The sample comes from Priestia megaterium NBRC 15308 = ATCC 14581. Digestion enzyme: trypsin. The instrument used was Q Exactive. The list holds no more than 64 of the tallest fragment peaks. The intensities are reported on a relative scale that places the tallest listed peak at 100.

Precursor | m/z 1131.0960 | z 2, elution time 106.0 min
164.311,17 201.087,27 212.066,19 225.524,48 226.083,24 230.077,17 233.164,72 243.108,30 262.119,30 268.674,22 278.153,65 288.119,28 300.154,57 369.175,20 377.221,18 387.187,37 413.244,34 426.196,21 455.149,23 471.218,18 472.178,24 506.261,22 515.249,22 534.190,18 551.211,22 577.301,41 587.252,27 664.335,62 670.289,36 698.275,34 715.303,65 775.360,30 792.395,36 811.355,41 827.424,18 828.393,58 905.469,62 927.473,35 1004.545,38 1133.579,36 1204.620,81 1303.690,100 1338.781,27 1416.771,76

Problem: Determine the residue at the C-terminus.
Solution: Lysine, K.

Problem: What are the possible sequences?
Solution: {"LFNDNQLIVAEVLQSAEVMK": "confident"}

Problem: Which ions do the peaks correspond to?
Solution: internal AE (201.087), internal ND (230.077), a2+ (233.164), internal NQ (243.108), internal FN (262.119), y2+ (278.153), internal SAE (288.119), internal VAE (300.154), y3+ (377.221), internal SAEV (387.187), internal DNQL (471.218), internal NDNQ (472.178), y4+ (506.261), y5+ (577.301), b5-NH3+ (587.252), y6+ (664.335), b6-NH3+ (715.303), y7-NH3+ (775.360), y7+ (792.395), b7-NH3+ (828.393), y8+ (905.469), y9+ (1004.545), y10+ (1133.579), y11+ (1204.620), y12+ (1303.690), y13+ (1416.771)

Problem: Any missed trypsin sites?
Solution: There are none.

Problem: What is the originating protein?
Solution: Methionine synthase (metH, A0A0B6AFT3), residues 673 to 692.

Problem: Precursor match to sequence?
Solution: The calculated m/z comes out at 1131.0959, for an error of +0.1 ppm.